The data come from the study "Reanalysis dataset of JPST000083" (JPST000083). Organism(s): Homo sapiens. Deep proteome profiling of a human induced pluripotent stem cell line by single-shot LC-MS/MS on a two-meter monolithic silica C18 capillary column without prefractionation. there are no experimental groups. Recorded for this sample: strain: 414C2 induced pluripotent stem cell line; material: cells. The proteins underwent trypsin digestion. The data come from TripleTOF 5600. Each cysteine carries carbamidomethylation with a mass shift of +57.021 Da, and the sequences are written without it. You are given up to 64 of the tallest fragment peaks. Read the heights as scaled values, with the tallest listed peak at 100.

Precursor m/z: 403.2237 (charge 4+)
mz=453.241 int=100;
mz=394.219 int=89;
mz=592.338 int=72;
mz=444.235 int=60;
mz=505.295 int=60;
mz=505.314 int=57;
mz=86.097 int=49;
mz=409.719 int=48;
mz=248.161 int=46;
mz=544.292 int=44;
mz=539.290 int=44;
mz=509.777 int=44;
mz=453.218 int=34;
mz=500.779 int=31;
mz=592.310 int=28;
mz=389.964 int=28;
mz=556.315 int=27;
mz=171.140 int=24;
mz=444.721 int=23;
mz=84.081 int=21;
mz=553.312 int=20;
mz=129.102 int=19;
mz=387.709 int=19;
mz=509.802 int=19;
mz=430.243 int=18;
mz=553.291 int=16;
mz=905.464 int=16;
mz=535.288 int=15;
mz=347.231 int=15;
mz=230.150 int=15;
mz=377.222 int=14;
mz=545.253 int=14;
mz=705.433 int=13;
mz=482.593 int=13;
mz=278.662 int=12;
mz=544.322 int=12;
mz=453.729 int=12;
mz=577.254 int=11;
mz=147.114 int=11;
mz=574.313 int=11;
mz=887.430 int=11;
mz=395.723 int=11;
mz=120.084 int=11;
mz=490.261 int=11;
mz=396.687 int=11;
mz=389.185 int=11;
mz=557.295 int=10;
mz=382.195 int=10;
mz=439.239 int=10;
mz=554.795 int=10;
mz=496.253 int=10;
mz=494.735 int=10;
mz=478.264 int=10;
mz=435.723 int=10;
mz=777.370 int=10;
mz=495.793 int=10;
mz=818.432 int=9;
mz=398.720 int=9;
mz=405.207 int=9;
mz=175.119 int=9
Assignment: KHSHTNLSISTGVTK
ID confidence: confident, 99%
Theoretical neutral mass: 1608.8584 Da; Share of listed intensity explained: 51%; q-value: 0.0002; Protein: LINE-1 type transposase domain-containing protein 1 (L1TD1, Q5T7N2); Residues whose order the peaks leave open: K1-H4, T5-L7, T11-G12
Peak assignments: y1 = 147.114, y2 = 248.161, y3 = 347.231, y5 = 505.295, y6 = 592.338, b4 = 490.261, b7 = 818.432, b7^2 = 409.719, b8 = 905.464, b8^2 = 453.241, b9^2 = 509.777, b10^2 = 553.291, y1-H2O = 129.102, y2-H2O = 230.150, y6-H2O = 574.313, b8-H2O^2 = 444.235, b8-NH3^2 = 444.721, b9-H2O^2 = 500.779, b10-H2O^2 = 544.292, prec-H2O^4 = 398.720, imm. K-NH3 = 84.081, imm. L/I = 86.097